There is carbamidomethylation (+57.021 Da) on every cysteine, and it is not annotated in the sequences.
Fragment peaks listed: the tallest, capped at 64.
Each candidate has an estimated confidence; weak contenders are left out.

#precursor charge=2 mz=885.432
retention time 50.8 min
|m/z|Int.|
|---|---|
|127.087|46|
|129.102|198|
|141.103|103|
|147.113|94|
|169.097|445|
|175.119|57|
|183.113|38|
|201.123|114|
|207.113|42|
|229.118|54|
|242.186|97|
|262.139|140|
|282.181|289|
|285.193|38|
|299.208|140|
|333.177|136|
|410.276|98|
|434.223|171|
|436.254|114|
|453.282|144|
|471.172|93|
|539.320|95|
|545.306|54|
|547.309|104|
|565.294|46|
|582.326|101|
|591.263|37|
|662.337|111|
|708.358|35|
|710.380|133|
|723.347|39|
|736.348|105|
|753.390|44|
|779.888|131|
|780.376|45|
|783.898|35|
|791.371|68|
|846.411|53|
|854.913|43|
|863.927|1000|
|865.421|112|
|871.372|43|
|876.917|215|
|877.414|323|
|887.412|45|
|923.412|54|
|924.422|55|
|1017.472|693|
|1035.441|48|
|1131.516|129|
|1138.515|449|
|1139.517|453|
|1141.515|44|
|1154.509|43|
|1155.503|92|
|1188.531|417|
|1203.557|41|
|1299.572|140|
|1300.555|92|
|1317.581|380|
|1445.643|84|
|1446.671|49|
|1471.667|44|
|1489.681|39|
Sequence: [+43.0058]-PALKEGNPEEDLTADK, 50% / PALK[+43.0058]EGNPEEDLTADK, 45%
These differ only in where the modification sits.
Neutral mass: 1768.849 Da
Ions assigned (first sequence):
129.10,y1-18
147.11,y1
201.12,int(DL-28)
229.12,int(DL)
242.19,int(LK)
262.14,y2
333.18,y3
434.22,y4
436.25,b4-17
453.28,b4
471.17,int(PEED)
547.31,y5
565.29,b5-17
582.33,b5
662.34,y6
723.35,y13(2+)
753.39,b7
779.89,y14(2+)
791.37,y7
876.92,parent-17(2+)
877.41,parent-17(2+) isotope
1017.47,y9
1131.52,y10
1188.53,y11
1299.57,y12-18
1300.56,y12-17
1317.58,y12

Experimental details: Derived from Homo sapiens. The sample: strain: LoVo. Protease for the digest: trypsin. The data were collected using HCD fragmentation.